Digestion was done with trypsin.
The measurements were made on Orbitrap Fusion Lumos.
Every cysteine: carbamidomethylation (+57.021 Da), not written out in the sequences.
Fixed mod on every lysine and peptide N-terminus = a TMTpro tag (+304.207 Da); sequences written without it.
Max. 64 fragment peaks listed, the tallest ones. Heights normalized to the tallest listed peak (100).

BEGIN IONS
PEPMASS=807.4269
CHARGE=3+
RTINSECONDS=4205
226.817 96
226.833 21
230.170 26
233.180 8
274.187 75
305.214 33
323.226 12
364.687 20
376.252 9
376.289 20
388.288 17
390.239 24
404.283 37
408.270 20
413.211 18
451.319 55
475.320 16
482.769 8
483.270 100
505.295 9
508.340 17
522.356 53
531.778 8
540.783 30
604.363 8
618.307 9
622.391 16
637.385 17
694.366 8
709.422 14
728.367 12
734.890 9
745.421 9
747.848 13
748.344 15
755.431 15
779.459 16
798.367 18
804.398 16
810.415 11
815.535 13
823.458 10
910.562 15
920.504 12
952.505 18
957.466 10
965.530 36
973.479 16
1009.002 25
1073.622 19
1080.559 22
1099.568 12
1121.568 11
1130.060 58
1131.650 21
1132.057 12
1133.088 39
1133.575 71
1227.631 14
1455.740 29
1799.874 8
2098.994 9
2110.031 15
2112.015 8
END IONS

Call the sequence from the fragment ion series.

The 3+ precursor at m/z 807.4269 corresponds to a neutral mass of 2419.259 Da.

Starting from water plus a proton (19.018), the y series reads from the C-terminus:
y1 451.319: +432.301 = K(+304.21)
y2 508.340: +57.021 = G
y4 779.459: +271.119 = maybe D + R; order not shown
y 965.530: +186.071 = maybe W, or A + D, or E + G; order not shown
y 1080.559: +115.029 = a gap consistent with D
From the final y ion to the whole peptide (MH+): 1339.71 = an unassigned stretch

Take a proton (1.007) as the start and read the b series from the N-terminus:
b1 404.283: +403.276 = V with the terminal +304.21
b2 475.320: +71.037 = A
b3 622.391: +147.071 = F
b4 709.422: +87.031 = S
b 823.458: +114.036 = a gap consistent with N, or G + G
b 952.505: +129.047 = E
b 1099.568: +147.063 = F
b 1227.631: +128.063 = Q
b 1455.740: +228.109 = maybe D + L/I, or E + V, or M + P; order not shown

From b 1227.631, y 1080.559 and the neutral mass: 113.08 = L/I

Partial sequence: VAFS[114.036 Da]EFQL[115.029 Da][186.071 Da][271.119 Da]GK. I and L are not distinguished.

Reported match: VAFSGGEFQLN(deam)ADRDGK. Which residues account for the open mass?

Gap 114.036 -> GG (114.043)
Gap 115.029 -> N(deam) (115.027)
Gap 186.071 -> AD (186.064)
Gap 271.119 -> RD (271.128)
Calculated mass 2419.263 Da; observed 2419.259 Da.

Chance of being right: 0.99
Fragment ions: intact tag = 305.21, a1 = 376.29, y4^2 = 390.24, b1 = 404.28, y1 = 451.32, b2 = 475.32, y6^2 = 483.27, y2 = 508.34, y7-18^2 = 531.78, y7^2 = 540.78, b3 = 622.39, b4 = 709.42, y10^2 = 734.89, y4 = 779.46, b6 = 823.46, b7 = 952.51, y6 = 965.53, y15^2 = 973.48, y16^2 = 1009.00, y7 = 1080.56, b8 = 1099.57, b9 = 1227.63, b11 = 1455.74